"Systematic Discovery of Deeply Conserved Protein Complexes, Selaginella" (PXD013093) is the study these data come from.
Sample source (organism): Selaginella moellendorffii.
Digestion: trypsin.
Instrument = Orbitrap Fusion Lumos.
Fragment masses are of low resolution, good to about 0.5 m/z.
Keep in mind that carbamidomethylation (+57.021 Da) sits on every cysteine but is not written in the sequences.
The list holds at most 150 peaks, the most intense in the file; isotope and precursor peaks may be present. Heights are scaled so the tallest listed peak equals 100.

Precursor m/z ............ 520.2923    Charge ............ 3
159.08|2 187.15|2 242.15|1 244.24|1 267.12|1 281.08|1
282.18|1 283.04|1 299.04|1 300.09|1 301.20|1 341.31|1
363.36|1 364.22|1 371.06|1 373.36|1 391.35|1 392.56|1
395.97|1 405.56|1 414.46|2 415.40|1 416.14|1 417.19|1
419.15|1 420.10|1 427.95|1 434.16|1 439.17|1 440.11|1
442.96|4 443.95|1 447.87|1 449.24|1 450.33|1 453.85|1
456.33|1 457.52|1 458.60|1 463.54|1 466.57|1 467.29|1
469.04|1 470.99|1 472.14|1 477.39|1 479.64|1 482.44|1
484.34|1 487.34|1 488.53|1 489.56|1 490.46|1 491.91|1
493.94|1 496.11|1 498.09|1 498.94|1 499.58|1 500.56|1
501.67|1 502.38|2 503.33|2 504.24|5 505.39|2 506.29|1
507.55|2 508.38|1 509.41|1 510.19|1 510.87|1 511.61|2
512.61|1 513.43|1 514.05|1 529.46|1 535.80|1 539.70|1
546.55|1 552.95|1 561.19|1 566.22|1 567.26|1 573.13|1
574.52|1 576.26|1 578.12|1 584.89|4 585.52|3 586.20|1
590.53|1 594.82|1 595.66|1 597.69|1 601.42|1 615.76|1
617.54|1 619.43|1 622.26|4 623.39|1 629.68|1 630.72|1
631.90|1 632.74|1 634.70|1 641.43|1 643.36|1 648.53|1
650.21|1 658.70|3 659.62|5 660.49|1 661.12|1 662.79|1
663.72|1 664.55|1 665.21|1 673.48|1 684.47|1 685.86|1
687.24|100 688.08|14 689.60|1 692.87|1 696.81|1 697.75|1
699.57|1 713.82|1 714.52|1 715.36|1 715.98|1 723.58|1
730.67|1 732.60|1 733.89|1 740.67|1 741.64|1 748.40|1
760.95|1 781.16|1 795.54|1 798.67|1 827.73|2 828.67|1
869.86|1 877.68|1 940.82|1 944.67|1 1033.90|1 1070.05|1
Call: SVGFVEIPLLYHGK, 90%
Modified residues: none
Theoretical neutral mass: 1557.8555 Da
Explained intensity: 56%
Bonds covered: 5 of 13
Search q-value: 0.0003
Measured neutral mass: 1557.855 Da
Peak assignments: 159.08 -> a2, 414.46 -> y7++, 504.24 -> y4, 505.39 -> y4 M+1, 584.89 -> y10++, 658.70 -> y11++, 687.24 -> y12++